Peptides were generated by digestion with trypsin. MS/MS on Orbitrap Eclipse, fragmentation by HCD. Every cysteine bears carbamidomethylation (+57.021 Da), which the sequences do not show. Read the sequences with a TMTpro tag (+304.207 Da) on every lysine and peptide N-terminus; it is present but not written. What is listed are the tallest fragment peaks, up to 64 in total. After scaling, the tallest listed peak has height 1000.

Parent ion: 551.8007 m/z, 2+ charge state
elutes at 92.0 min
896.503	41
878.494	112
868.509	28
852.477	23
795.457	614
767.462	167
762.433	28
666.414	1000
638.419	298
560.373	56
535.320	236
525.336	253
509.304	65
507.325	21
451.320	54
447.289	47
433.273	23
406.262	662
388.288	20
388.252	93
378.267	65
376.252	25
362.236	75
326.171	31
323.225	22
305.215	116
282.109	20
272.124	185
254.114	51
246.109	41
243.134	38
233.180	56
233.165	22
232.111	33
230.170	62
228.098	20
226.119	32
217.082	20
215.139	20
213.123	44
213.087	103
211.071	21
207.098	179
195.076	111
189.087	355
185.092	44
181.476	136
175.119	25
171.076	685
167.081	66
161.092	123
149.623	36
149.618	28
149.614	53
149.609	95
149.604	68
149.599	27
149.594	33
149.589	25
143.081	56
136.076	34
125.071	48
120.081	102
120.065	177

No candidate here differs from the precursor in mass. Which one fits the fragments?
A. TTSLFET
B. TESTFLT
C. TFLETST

C. Matched ions (b and y): 2 for A, 2 for B and 6 for C.

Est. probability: 0.95
Fragment ions: 666.414 = b3; 406.262 = b1; 795.457 = b4; 189.087 = y2-H2O; 638.419 = a3; 525.336 = a2; 535.320 = b2-H2O; 207.098 = y2; 120.065 = y1; 767.462 = a4; 305.215 = whole tag; 878.494 = b5-H2O; 120.081 = imm(F); 378.267 = a1; 896.503 = b5; 243.134 = internal-LE; 868.509 = a5; 215.139 = internal-LE-CO